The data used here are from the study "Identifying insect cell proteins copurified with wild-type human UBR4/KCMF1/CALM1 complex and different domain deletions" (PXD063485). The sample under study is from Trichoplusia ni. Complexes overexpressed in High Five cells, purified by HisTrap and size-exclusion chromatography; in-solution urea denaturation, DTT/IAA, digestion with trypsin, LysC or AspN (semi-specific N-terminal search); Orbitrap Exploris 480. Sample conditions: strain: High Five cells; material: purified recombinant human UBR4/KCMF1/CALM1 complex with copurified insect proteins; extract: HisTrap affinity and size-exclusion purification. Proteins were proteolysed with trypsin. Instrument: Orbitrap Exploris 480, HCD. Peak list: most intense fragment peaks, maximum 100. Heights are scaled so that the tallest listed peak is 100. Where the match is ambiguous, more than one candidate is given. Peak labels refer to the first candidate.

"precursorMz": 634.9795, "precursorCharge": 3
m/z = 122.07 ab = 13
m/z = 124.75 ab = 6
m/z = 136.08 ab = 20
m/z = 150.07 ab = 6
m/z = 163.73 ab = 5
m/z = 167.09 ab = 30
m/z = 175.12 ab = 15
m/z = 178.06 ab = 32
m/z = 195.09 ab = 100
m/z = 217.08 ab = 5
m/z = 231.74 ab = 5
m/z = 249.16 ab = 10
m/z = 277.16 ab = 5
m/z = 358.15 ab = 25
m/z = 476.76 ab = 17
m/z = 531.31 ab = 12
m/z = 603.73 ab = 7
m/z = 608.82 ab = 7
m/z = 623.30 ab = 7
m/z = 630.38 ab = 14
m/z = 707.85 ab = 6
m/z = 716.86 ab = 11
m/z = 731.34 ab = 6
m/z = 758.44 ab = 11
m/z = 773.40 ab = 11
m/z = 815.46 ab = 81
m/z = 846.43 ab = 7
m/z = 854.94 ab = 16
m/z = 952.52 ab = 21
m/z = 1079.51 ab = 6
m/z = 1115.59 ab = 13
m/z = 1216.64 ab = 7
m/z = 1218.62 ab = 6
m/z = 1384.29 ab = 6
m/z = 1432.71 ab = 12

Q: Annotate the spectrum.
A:
175.12: y1
531.31: y4
630.38: y5
758.44: y6
815.46: y7
952.52: y8
476.76: y8^2
1115.59: y9
1216.64: y10
608.82: y10^2
1432.71: y12
716.86: y12^2
773.40: y13^2
854.94: y14^2
195.09: b2
358.15: b3
707.85: y12-H2O^2
846.43: y14-NH3^2
167.09: a2
217.08: int TD
249.16: int YL-CO
277.16: int YL
136.08: Imm-Y

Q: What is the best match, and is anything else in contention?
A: GHYLTDTYHGQVGWIR
P(correct): 99%

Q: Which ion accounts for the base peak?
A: The signal at m/z 195.09 corresponds to b2, namely the first 2 residues (GH), charge 1+.